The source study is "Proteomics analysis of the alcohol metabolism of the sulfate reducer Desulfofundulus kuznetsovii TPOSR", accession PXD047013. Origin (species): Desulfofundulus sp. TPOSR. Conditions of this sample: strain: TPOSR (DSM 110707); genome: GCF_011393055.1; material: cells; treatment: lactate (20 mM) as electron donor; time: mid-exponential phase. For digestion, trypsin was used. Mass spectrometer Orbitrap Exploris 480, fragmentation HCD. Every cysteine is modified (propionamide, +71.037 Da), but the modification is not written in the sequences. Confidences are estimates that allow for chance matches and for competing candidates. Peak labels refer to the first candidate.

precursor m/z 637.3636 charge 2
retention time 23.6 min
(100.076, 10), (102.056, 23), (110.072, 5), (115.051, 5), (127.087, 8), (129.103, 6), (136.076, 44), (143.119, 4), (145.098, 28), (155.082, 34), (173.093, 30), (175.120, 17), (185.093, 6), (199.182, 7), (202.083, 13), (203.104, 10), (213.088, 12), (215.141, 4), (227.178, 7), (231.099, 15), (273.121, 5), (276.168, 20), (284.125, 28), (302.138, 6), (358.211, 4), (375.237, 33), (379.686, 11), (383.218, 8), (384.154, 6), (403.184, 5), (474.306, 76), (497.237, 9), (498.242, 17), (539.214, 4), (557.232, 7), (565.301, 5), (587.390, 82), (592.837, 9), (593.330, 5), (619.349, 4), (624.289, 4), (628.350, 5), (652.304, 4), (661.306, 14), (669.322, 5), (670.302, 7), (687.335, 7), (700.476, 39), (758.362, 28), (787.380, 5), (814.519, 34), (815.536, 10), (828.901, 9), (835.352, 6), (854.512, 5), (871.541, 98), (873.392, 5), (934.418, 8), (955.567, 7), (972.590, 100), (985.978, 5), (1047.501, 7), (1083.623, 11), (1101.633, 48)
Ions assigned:
175.120  y1
276.168  y2
375.237  y3
474.306  y4
587.390  y5
700.476  y6
814.519  y7
871.541  y8
972.590  y9
1101.633  y10
173.093  b2
302.138  b3
403.184  b4
687.335  b7
358.211  y3-NH3
854.512  y8-NH3
955.567  y9-NH3
1083.623  y10-H2O
592.837  y11-H2O 2+
593.330  y11-NH3 2+
155.082  b2-H2O
284.125  b3-H2O
669.322  b7-H2O
670.302  b7-NH3
145.098  a2
199.182  int(LI-CO)
203.104  int(TE-CO)
213.088  int(TE-H2O)
227.178  int(LI)
231.099  int(TE)
273.121  int(TGN)
102.056  imm. E
Top candidate: ATETGNLIVVTR (prob. 99%)
Precursor error: +7.0 ppm | Backbone bonds with an ion: 10 of 11 | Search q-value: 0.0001 | Source protein: Prevent-host-death family protein (SAMN02745219_00748, A0A1M6CT38) | Location: 22-33 | Stretches of unproven order: A1-T2
Likely co-fragmented peptide: SNLGLTHHMFGRDHAGVGTYYDPYDAHR/5 at m/z 638.30, with b2 202.083, y3 383.218, y4 498.242, y5 661.306, y6 758.362, y7 873.392